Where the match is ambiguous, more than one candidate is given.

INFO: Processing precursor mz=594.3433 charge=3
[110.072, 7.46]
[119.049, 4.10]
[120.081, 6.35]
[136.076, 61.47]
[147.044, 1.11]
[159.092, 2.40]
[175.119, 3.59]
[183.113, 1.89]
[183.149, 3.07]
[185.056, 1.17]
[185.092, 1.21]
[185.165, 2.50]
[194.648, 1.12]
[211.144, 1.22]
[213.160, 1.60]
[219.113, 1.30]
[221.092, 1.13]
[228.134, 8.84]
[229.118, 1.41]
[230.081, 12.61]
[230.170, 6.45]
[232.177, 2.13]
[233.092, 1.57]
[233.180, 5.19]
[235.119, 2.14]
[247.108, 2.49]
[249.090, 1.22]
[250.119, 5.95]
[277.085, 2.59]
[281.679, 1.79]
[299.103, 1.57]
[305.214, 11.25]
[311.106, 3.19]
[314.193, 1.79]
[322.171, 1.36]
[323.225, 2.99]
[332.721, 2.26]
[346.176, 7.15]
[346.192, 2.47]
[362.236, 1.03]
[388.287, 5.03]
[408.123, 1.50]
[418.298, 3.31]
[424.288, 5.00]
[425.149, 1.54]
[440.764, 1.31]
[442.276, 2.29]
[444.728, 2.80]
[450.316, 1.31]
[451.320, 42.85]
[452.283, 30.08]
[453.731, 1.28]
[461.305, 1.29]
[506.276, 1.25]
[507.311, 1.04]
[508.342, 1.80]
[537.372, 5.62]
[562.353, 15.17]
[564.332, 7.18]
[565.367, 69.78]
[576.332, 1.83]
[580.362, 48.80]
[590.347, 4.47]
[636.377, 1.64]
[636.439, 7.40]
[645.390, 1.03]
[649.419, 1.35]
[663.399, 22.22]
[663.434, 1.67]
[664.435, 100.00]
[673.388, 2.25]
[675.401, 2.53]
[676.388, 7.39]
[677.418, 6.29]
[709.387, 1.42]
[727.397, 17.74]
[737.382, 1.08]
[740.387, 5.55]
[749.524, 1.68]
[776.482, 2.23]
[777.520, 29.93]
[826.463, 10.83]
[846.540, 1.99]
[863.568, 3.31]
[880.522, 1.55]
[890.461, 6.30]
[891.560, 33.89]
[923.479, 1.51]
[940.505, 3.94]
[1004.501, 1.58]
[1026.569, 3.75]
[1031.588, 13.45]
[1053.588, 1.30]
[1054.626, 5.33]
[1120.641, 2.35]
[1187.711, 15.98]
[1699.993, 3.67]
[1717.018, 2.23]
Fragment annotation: 664.435 = b3 | 565.367 = b2 | 136.076 = imm Y | 580.362 = y2 | 451.320 = y1 | 891.560 = b5 | 452.283 = b1 | 777.520 = b4 | 663.399 = y3-CH4SO | 727.397 = y3 | 562.353 = y2-H2O | 305.214 = cleaved tag | 826.463 = y4-CH4SO | 228.134 = int. LN | 636.439 = a3 | 120.081 = imm F | 890.461 = y4 | 537.372 = a2 | 1054.626 = b6 | 424.288 = a1 | 940.505 = y5-CH4SO | 863.568 = a5 | 311.106 = int. YM[+15.9949] | 277.085 = int. M[+15.9949]E | 185.165 = int. LV-CO | 281.679 = y2-H2O^2+ | 749.524 = a4 | 213.160 = int. LV | 1004.501 = y5 | 425.149 = int. NYM[+15.9949] | 709.387 = y3-H2O | 1053.588 = y6-CH4SO | 249.090 = int. M[+15.9949]E-CO
Match: [+304.2071]-FLVLNYM[+15.9949]EK[+304.2071] - secure, 99%
Modifications: a TMTpro tag on the N-terminus, oxidation on M7 and a TMTpro tag on K9 | Formula: C71[13C]14H135N13[15N]4O21S | Error: -0.5 ppm | Cleavages seen: 8 of 8 | Organism: Python bivittatus

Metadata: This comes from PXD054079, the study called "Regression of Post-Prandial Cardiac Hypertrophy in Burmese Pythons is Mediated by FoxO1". Sample from Python bivittatus. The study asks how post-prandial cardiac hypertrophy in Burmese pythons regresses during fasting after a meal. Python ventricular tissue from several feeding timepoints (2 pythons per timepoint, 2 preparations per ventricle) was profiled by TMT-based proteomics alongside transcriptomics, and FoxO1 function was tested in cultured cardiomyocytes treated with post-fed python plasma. Proteolysis was carried out with trypsin. The measurements were made on Q Exactive HF-X. Processing: isotope clusters collapsed and converted to charge 1; other peaks left as measured.